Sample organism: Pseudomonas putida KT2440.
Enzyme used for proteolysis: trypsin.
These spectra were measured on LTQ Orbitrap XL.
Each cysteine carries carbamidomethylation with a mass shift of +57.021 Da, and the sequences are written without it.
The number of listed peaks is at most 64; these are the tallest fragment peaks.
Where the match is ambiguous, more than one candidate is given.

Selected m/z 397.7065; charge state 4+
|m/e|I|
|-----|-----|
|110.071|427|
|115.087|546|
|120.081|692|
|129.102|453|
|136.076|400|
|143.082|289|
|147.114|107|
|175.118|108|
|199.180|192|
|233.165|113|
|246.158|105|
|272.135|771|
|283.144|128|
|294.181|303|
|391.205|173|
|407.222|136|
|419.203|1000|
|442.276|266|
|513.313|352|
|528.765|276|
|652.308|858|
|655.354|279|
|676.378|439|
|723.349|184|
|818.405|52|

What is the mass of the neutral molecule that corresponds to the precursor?
1586.797 Da, found by subtracting 1.00728 from the m/z and multiplying the difference by 4.

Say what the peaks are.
[(175.118, "y1 +R"), (246.158, "y2 +A"), (442.276, "y4 +PV"), (513.313, "y5 +A"), (676.378, "y6 +Y"), (407.222, "y7^2 +H"), (528.765, "y10^2 +DAG"), (272.135, "b2 +RD"), (419.203, "b3 +F"), (391.205, "a3"), (110.071, "immonium H"), (120.081, "immonium F"), (136.076, "immonium Y")]

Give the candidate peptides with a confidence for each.
RDFLDAGHYAPVAR
Confidence in the match: 99%
Lower-ranked matches: nothing close

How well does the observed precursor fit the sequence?
Theoretical m/z = 397.7061, thus error = +1.0 ppm.